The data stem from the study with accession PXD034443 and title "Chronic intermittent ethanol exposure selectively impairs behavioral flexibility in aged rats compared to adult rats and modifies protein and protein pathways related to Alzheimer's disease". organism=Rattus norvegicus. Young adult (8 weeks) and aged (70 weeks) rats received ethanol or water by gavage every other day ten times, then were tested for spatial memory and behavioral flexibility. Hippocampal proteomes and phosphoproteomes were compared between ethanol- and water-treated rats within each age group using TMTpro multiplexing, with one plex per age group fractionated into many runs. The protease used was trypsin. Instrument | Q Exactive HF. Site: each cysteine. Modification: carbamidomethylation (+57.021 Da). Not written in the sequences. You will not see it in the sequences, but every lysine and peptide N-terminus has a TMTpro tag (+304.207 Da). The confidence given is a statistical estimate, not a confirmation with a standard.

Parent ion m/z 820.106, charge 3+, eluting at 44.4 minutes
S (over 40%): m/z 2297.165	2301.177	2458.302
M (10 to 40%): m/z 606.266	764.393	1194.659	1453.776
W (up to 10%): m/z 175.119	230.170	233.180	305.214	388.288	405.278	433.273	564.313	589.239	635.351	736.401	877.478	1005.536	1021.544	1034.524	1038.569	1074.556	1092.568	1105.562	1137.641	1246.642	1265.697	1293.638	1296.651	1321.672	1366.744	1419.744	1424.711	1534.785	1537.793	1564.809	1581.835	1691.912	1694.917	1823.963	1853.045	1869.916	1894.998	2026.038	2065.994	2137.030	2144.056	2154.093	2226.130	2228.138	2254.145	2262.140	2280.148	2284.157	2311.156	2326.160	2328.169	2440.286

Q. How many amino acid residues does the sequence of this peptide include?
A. 17 residues in total.

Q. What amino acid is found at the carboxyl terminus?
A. That is arginine (R).

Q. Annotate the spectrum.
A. 175.119 (y1); 606.266 (y5); 1038.569 (y6); 1137.641 (y7); 1194.659 (y8); 1265.697 (y9); 1366.744 (y10); 1453.776 (y11); 1581.835 (y12); 1694.917 (y13); 1823.963 (y14); 1894.998 (y15); 2026.038 (y16); 433.273 (b1); 564.313 (b2); 635.351 (b3); 764.393 (b4); 877.478 (b5); 1005.536 (b6); 1092.568 (b7); 1321.672 (b10); 1853.045 (b12); 589.239 (y5-NH3); 1021.544 (y6-NH3); 1564.809 (y12-NH3); 1074.556 (b7-H2O); 1246.642 (b9-H2O); 405.278 (a1); 736.401 (a4); 2458.302 (precursor); 305.214 (intact tag)

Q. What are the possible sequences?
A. QMAEIQSTAGVKPSCSR, confident, 99%

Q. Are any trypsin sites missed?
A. No missed sites.

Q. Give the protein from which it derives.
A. Neurexin-1 (Nrxn1, Q63372), residues 681 to 697; it is shared, with other genes numbering 1.

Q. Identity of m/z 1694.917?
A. m/z 1694.917 is due to y13, that is, the last 13 residues (IQSTAGVKPSCSR), charge 1+.

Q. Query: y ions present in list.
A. y1, y5, y6, y7, y8, y9, y10, y11, y12, y13, y14, y15 and y16.